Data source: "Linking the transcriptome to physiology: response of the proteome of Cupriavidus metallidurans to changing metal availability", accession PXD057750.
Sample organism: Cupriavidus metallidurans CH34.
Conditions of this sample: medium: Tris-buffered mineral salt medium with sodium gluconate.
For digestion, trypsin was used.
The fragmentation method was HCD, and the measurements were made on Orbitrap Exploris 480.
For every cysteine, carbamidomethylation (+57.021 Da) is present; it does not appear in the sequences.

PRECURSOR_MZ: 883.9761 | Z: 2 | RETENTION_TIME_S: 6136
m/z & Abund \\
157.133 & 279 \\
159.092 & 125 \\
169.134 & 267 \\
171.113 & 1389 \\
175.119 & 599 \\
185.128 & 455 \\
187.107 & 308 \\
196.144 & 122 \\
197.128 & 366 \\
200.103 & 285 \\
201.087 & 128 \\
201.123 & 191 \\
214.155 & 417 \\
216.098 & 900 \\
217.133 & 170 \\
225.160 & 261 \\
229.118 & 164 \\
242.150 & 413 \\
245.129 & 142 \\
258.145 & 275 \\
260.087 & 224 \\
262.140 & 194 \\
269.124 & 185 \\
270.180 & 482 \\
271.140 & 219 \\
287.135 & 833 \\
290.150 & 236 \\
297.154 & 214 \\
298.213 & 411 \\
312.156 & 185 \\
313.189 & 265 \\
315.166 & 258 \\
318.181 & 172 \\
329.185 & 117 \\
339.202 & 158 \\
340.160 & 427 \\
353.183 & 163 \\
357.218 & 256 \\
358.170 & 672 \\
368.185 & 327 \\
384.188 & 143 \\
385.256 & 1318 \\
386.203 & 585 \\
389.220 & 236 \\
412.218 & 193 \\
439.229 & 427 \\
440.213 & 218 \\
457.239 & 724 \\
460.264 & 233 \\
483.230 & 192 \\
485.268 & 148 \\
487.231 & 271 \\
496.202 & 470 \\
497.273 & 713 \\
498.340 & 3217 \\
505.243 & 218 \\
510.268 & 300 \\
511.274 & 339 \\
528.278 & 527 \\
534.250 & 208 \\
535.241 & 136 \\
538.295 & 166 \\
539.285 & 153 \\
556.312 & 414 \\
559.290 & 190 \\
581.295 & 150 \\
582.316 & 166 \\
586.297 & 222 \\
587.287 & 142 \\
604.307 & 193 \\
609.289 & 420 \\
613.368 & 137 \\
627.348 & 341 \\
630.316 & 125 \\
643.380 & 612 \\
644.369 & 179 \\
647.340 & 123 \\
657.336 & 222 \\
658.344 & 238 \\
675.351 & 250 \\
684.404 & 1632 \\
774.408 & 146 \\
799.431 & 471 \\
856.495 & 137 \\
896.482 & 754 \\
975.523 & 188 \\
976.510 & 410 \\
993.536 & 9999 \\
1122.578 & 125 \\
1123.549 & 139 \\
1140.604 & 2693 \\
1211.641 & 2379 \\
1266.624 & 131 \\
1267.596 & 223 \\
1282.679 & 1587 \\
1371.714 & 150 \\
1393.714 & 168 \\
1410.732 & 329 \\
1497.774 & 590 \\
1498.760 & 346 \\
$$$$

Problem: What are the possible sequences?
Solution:
1) VAVSQAAFPPDADIPLR | confident

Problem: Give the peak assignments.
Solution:
993.536 y9+
498.340 y4+
1140.604 y10+
1211.641 y11+
684.404 y6+
1282.679 y12+
171.113 b2+
385.256 y3+
216.098 internal SQ
287.135 internal SQA
896.482 y8+
497.273 y9++
358.170 internal SQAA
175.119 y1+
1497.774 y14+
386.203 internal AVSQ
270.180 b3+
799.431 y7+
496.202 internal PPDAD
609.289 internal PPDADI
556.312 b6+
976.510 y9-NH3+
627.348 b7+
1410.732 y13+
187.107 internal VS
200.103 internal QA
258.145 internal AVS
315.166 internal VSQ
290.150 internal AAF
271.140 internal QAA
297.154 internal VSQ-H2O
201.123 internal DI-CO
975.523 y9-H2O+
269.124 internal SQA-H2O
217.133 internal FP-CO
1393.714 y13-NH3+
538.295 b6-H2O+
229.118 internal DI
339.202 b4-H2O+
539.285 b6-NH3+
485.268 b5+
774.408 b8+
245.129 internal FP
613.368 y5+

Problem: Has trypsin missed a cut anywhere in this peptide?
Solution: There are none.

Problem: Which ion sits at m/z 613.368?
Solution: The signal at m/z 613.368 corresponds to y5+, namely the last 5 residues (DIPLR), charge 1+.

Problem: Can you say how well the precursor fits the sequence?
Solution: The calculated m/z is 883.9754, so the error is +0.8 ppm.